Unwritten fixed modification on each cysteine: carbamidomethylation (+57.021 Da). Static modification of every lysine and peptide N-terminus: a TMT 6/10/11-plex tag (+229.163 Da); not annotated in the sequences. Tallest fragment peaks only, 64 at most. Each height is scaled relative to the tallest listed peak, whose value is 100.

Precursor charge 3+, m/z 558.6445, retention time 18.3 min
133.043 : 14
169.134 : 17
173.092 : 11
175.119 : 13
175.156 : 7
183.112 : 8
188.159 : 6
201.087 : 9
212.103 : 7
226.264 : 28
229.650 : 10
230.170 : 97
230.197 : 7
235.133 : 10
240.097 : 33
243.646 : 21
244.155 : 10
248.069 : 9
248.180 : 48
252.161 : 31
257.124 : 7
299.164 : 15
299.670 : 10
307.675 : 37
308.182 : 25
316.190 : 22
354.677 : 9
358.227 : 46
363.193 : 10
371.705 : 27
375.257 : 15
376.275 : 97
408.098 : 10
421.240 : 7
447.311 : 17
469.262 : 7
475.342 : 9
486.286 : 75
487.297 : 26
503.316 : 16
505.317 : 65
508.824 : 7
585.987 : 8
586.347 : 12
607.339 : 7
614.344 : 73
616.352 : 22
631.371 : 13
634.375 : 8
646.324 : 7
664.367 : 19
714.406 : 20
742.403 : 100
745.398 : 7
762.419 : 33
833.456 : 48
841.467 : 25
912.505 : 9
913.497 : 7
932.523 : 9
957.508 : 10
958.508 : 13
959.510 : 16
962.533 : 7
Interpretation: QQQQVAEQEK
Match confidence: very high, 99%
Chemical formula: C65[13C]8H122N18[15N]2O24
Mass error: -2.0 ppm
Matched intensity: 56%
Backbone bonds with an ion: 8 of 9
Taxon: Homo sapiens
Order not shown by the fragments: E7-Q8
Fragment assignments: {"AE-CO internal": 173.092, "AE internal": 201.087, "intact tag": 230.170, "y2-H2O²⁺": 244.155, "QQ internal": 257.124, "y3-H2O²⁺": 308.182, "b1": 358.227, "y1": 376.275, "b2-NH3": 469.262, "b2": 486.286, "y2": 505.317, "a3": 586.347, "b3": 614.344, "y3-NH3": 616.352, "a4": 714.406, "b4": 742.403, "y4-NH3": 745.398, "y4": 762.419, "y5": 833.456, "b5": 841.467, "b6": 912.505, "y6": 932.523}

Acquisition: The origin of the sample is Homo sapiens. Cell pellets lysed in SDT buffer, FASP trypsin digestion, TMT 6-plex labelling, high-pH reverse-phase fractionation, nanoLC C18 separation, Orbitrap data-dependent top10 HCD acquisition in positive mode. Proteins were digested with trypsin. Mass spectrometer Orbitrap Fusion, fragmentation HCD.